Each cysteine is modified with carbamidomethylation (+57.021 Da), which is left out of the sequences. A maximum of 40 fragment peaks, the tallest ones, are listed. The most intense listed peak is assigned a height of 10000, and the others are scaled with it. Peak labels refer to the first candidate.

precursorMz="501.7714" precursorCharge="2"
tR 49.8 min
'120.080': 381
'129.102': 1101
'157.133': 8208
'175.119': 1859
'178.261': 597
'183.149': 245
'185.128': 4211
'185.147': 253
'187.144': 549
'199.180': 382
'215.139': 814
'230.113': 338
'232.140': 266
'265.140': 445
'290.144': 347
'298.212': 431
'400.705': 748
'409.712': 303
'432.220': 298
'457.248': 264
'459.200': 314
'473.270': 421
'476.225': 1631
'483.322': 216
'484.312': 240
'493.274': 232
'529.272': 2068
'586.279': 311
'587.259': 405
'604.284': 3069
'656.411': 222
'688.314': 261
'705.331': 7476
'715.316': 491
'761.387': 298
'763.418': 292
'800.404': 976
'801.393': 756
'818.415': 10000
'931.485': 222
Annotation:
| m/z | ion |
|---|---|
| 175.119 | y1 |
| 290.144 | y2 |
| 476.225 | y3 |
| 604.284 | y4 |
| 705.331 | y5 |
| 818.415 | y6 |
| 409.712 | y6++ |
| 185.128 | b2 |
| 298.212 | b3 |
| 459.200 | y3-NH3 |
| 586.279 | y4-H2O |
| 587.259 | y4-NH3 |
| 800.404 | y6-H2O |
| 801.393 | y6-NH3 |
| 400.705 | y6-H2O++ |
| 457.248 | y7-H2O++ |
| 157.133 | a2 |
| 187.144 | LT-CO internal |
| 215.139 | LT internal |
| 230.113 | TQ internal |
| 529.272 | LTQW internal |
Candidate peptides:
1) AILTQWDR, 0.99
Mods: none
Elemental formula: C45H71N13O13
Matched intensity: 87%
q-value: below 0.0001
Residues the ladder does not order: A1-I2

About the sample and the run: Organism: Mus musculus. The sample: material: liver; time: adult; extract: 80S ribosome (monosome) proteins. Protease used: trypsin. Precursors were fragmented using HCD; instrument: Orbitrap Fusion Lumos.